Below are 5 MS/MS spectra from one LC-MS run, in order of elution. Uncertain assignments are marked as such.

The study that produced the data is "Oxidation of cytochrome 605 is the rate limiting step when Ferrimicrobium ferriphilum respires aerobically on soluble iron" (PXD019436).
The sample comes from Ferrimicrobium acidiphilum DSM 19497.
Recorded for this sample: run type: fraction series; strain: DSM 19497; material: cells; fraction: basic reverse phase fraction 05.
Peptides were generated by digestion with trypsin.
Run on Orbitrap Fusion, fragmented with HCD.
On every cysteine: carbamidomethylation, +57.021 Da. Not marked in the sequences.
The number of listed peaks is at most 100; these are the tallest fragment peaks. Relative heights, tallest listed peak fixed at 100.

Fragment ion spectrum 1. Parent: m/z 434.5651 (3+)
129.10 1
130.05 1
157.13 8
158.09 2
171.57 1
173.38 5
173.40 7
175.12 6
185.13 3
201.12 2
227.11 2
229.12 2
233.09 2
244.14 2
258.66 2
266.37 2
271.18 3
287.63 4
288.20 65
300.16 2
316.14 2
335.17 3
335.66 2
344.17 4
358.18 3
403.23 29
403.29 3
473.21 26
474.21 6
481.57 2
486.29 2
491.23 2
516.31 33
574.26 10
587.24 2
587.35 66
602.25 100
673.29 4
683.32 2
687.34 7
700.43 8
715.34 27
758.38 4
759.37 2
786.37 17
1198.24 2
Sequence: SRNDQ[Deamidated]IALDLR - 0.98
Theoretical neutral mass: 1300.6735 Da
Organism: Ferrimicrobium acidiphilum
Residues the ladder does not order: S1-R2, N3-D4
Identified fragments: 157.13 -> internal IA-28, 158.09 -> y1-17, 175.12 -> y1, 185.13 -> internal IA, 201.12 -> internal LD-28, 227.11 -> b2-17, 229.12 -> internal LD, 244.14 -> b2, 258.66 -> y4^2, 271.18 -> y2-17, 288.20 -> y2, 300.16 -> internal ALD, 358.18 -> b6^2, 403.23 -> y3, 473.21 -> b4, 516.31 -> y4, 574.26 -> a5, 587.35 -> y5, 602.25 -> b5, 687.34 -> a6, 700.43 -> y6, 715.34 -> b6, 758.38 -> a7, 786.37 -> b7

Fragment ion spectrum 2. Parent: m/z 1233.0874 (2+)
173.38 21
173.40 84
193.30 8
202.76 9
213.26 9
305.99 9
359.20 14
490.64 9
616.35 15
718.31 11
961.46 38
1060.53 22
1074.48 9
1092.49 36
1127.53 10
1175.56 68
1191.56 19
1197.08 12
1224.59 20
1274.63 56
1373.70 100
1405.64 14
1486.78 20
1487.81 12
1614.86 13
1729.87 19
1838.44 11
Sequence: VGQ[Deamidated]ATDYDQIVVDVETDGSLSPR - 0.80; else anything else - 0.20
Identified fragments: 359.20 -> y3, 616.35 -> y6, 718.31 -> b7-18, 961.46 -> y9, 1060.53 -> y10, 1074.48 -> b10-18, 1092.49 -> b10, 1175.56 -> y11, 1191.56 -> b11, 1224.59 -> parent-17^2, 1274.63 -> y12, 1373.70 -> y13, 1405.64 -> b13, 1486.78 -> y14, 1614.86 -> y15, 1729.87 -> y16

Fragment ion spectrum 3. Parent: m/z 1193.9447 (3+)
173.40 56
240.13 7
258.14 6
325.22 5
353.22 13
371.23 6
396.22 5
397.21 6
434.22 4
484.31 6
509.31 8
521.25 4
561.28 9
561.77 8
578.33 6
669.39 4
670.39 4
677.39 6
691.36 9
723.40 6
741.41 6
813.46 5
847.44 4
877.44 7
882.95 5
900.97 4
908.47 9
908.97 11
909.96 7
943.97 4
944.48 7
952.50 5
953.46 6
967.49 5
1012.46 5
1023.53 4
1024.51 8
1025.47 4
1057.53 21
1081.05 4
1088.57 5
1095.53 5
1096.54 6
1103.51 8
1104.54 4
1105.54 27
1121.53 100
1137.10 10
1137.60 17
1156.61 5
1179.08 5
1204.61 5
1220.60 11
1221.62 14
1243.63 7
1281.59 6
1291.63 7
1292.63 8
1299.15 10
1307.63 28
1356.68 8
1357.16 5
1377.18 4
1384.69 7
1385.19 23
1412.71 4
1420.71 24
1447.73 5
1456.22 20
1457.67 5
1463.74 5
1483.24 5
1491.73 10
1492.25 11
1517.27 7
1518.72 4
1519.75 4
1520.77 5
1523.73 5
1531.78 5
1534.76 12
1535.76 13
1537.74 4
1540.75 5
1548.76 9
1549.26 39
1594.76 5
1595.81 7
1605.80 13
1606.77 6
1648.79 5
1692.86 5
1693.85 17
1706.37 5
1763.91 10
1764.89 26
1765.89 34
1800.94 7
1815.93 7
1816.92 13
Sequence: no confident match

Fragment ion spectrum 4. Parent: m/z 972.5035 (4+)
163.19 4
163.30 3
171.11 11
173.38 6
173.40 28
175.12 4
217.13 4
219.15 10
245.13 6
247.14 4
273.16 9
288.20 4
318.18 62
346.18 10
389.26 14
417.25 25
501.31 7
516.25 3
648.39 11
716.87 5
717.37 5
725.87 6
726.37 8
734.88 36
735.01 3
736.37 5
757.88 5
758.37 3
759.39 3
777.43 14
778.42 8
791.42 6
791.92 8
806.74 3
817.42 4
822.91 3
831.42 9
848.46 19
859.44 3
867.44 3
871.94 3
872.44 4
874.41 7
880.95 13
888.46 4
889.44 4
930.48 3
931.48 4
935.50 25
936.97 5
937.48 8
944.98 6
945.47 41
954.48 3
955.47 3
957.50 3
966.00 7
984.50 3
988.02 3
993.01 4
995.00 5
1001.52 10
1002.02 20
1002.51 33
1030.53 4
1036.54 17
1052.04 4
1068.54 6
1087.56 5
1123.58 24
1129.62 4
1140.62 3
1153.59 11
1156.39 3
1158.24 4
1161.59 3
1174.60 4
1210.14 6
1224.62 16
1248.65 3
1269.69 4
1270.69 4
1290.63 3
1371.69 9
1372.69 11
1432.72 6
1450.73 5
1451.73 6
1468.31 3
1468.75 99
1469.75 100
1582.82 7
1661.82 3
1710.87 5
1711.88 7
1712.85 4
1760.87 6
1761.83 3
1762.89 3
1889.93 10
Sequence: AVFVPNASYSGPVKPSLSQ[Deamidated]FVELPFTSTSAEFNVLR - 0.45; else AVFVPN[Deamidated]ASYSGPVKPSLSQFVELPFTSTSAEFNVLR - 0.30; else anything else - 0.25
Identified fragments, assuming the first: 171.11 -> b2, 175.12 -> y1, 217.13 -> internal PF-28, 219.15 -> internal VF-28, 245.13 -> internal PF, 247.14 -> internal VF, 288.20 -> y2, 318.18 -> b3, 346.18 -> internal PFT, 389.26 -> a4, 417.25 -> b4, 501.31 -> y4, 648.39 -> y5, 725.87 -> y13-18^2, 726.37 -> y13-17^2, 734.88 -> y13^2, 777.43 -> y6, 791.42 -> y14^2, 791.92 -> y14^2 iso1, 848.46 -> y7, 931.48 -> b9-18, 935.50 -> y8, 957.50 -> b19-17^2, 966.00 -> b19^2, 1030.53 -> b20-18^2, 1036.54 -> y9, 1123.58 -> y10, 1153.59 -> b22^2, 1210.14 -> b23^2, 1224.62 -> y11, 1371.69 -> y12, 1372.69 -> y12 iso1, 1450.73 -> y13-18, 1451.73 -> y13-17, 1468.75 -> y13, 1469.75 -> y13 iso1, 1710.87 -> y15, 1711.88 -> y15 iso1

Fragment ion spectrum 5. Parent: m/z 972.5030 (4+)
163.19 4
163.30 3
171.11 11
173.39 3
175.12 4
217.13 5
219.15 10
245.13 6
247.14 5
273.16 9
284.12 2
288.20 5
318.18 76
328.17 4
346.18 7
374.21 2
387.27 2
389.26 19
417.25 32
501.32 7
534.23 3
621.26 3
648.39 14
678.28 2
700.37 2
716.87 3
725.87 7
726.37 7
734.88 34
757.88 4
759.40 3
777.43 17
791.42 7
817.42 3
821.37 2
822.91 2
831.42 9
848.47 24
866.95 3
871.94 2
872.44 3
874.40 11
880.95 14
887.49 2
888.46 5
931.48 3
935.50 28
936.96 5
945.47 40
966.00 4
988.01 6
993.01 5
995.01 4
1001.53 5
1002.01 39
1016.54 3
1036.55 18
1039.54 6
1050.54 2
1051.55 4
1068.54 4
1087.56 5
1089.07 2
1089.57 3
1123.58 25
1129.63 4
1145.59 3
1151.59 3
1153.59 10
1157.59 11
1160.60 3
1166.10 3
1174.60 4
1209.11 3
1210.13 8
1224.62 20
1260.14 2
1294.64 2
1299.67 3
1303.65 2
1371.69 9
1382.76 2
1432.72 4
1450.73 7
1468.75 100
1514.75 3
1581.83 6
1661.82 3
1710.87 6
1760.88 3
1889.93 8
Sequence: AVFVPN[Deamidated]ASYSGPVKPSLSQFVELPFTSTSAEFNVLR - 0.60; else AVFVPNASYSGPVKPSLSQ[Deamidated]FVELPFTSTSAEFNVLR - 0.30
Organism: Ferrimicrobium acidiphilum
Identified fragments, assuming the first: 171.11 -> b2, 175.12 -> y1, 217.13 -> internal PF-28, 219.15 -> internal VF-28, 245.13 -> internal PF, 247.14 -> internal VF, 284.12 -> internal PN[Deamidated]A, 288.20 -> y2, 318.18 -> b3, 328.17 -> internal PFT-18, 346.18 -> internal PFT, 387.27 -> y3, 389.26 -> a4, 417.25 -> b4, 501.32 -> y4, 648.39 -> y5, 700.37 -> b7, 725.87 -> y13-18^2, 726.37 -> y13-18^2 iso1, 734.88 -> y13^2, 777.43 -> y6, 791.42 -> y14^2, 848.47 -> y7, 935.50 -> y8, 966.00 -> b19^2, 1036.55 -> y9, 1039.54 -> b20^2, 1089.07 -> b21^2, 1089.57 -> b21^2 iso1, 1123.58 -> y10, 1153.59 -> b22^2, 1157.59 -> y32^3, 1210.13 -> b23^2, 1224.62 -> y11, 1371.69 -> y12, 1450.73 -> y13-18, 1468.75 -> y13, 1581.83 -> y14, 1710.87 -> y15